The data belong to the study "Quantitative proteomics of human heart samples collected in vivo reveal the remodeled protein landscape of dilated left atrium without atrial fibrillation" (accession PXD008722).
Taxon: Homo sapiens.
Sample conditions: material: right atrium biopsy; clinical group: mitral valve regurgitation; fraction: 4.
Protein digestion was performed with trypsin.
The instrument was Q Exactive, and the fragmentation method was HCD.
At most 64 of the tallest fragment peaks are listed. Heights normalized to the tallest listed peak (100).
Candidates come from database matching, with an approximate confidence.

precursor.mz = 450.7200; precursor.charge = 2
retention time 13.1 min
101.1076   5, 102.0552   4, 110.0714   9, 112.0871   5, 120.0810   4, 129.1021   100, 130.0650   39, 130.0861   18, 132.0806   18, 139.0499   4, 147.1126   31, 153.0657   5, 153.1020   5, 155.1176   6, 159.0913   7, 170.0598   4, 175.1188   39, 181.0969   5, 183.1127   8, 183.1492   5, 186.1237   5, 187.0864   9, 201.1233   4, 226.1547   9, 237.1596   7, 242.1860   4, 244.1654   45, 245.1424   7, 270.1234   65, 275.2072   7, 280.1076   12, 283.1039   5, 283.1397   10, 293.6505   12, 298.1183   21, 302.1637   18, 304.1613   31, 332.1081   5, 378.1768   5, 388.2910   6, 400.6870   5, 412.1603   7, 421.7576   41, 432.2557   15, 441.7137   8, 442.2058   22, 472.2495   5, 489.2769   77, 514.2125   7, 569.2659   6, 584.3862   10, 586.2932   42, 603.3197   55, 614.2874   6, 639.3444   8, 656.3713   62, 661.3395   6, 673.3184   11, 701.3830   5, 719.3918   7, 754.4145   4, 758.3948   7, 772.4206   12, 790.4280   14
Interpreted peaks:
175.12  y_1
304.16  y_2
432.26  y_3
489.28  y_4
245.14  y_4^2
603.32  y_5
302.16  y_5^2
298.12  b_2
412.16  b_3
472.25  y_4-NH3
586.29  y_5-NH3
293.65  y_5-NH3^2
280.11  b_2-H2O
270.12  a_2
441.71  precursor-H2O^2
442.21  precursor-NH3^2
186.12  GK internal
101.11  imm. K
102.06  imm. E
112.09  imm. R-NH3
159.09  imm. W
Top hit: (-17.03)-QWNGKER, 0.99
Precursor mass error: +0.5 ppm
Protein match: Apoptosis-inducing factor 1, mitochondrial (AIFM1, O95831)